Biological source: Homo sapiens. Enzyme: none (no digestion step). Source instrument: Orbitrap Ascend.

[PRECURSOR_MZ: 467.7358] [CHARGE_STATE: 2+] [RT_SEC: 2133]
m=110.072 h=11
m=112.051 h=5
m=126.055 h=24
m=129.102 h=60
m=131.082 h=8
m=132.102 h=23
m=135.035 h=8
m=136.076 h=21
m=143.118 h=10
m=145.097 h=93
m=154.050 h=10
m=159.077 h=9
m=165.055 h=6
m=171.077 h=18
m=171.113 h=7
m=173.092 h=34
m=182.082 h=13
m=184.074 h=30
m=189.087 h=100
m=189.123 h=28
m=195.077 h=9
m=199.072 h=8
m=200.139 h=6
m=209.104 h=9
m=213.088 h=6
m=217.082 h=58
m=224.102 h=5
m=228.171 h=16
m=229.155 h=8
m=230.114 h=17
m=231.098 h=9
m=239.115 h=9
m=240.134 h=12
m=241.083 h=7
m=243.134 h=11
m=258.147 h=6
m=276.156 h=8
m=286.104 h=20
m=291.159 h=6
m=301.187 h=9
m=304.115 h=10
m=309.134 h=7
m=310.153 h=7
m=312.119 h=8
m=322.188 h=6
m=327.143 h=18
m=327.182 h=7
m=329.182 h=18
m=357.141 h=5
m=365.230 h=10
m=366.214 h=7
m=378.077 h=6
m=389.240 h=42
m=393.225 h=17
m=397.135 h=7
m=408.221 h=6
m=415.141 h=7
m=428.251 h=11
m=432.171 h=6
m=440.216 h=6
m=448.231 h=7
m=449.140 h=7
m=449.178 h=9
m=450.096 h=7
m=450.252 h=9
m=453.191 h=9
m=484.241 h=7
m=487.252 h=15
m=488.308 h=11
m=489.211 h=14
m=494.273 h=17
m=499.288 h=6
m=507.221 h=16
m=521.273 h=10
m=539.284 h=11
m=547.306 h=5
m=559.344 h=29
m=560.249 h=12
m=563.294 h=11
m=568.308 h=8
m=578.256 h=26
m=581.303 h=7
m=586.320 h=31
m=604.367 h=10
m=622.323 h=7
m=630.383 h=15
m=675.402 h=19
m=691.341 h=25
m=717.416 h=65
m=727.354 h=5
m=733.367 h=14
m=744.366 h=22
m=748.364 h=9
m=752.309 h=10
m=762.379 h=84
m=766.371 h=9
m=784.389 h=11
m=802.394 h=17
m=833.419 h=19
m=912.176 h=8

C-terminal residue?
Tyrosine, i.e. Y.

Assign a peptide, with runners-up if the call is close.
{"TAALAHTSY": "confident, 99%"}

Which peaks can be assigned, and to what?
[(145.097, "a2"), (762.379, "y7"), (173.092, "b2"), (578.256, "y5"), (691.341, "y6"), (744.366, "y7-H2O"), (136.076, "immonium Y"), (833.419, "y8"), (393.225, "int ALAH"), (507.221, "y4"), (489.211, "y4-H2O"), (182.082, "y1"), (560.249, "y5-H2O"), (110.072, "immonium H"), (428.251, "b5"), (310.153, "int AHT"), (322.188, "int LAH")]

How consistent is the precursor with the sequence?
Using the theoretical m/z of 467.7351, one obtains an error of +1.6 ppm.

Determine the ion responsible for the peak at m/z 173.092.
m/z 173.092 is due to b2, that is, the first 2 residues (TA), charge 1+.